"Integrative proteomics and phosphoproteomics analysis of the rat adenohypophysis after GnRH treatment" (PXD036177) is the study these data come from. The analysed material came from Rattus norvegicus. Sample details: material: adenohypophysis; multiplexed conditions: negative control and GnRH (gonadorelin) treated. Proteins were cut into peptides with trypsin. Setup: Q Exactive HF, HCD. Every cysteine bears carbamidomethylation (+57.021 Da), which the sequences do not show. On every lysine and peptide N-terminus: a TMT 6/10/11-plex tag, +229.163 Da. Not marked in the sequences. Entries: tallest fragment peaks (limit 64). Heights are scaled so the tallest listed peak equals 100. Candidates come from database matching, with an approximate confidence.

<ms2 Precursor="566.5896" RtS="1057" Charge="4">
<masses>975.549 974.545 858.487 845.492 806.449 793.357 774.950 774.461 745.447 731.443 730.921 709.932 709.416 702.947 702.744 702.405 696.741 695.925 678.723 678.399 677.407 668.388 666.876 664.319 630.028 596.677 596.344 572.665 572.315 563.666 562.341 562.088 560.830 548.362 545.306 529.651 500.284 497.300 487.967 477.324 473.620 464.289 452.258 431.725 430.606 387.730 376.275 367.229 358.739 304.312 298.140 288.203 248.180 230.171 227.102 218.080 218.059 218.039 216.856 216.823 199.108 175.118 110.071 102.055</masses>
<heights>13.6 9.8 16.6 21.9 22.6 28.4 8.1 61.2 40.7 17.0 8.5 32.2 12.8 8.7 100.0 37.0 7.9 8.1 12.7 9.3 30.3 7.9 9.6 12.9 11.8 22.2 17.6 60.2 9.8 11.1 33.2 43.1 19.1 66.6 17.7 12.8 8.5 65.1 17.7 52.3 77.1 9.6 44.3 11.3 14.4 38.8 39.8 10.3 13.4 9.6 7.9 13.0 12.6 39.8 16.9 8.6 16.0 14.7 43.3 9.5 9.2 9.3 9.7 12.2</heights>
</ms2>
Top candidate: KESKEEAPEATK 0.99
Mods: only the fixed ones
Chemical formula: C88[13C]16H175N19[15N]4O31
Intensity explained: 58%
Bonds covered: 9 of 11
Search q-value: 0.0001
From protein: Microtubule-associated protein 1B (Map1b, P15205)
Species: Rattus norvegicus
Stretches of unproven order: K1-E2, K4-E5
Fragment matches: b6³⁺ 473.620 | y3 548.362 | b7³⁺ 497.300 | y5 774.461 | b9³⁺ 572.665 | y2 477.324 | prec-H2O⁴⁺ 562.088 | b7²⁺ 745.447 | whole tag 230.171 | y1 376.275 | y5²⁺ 387.730 | prec-H2O⁴⁺ isotope 562.341 | b6²⁺ 709.932 | y4 677.407 | b10³⁺ isotope 596.677 | y6 845.492 | b10³⁺ 596.344 | int PE 227.102 | b9²⁺ 858.487 | b5³⁺ 430.606 | b2²⁺ 358.739 | b8³⁺ 529.651 | Imm-E 102.055 | b11³⁺ 630.028 | y7 974.545 | int PE-CO 199.108 | y9²⁺ 730.921 | int EAP 298.140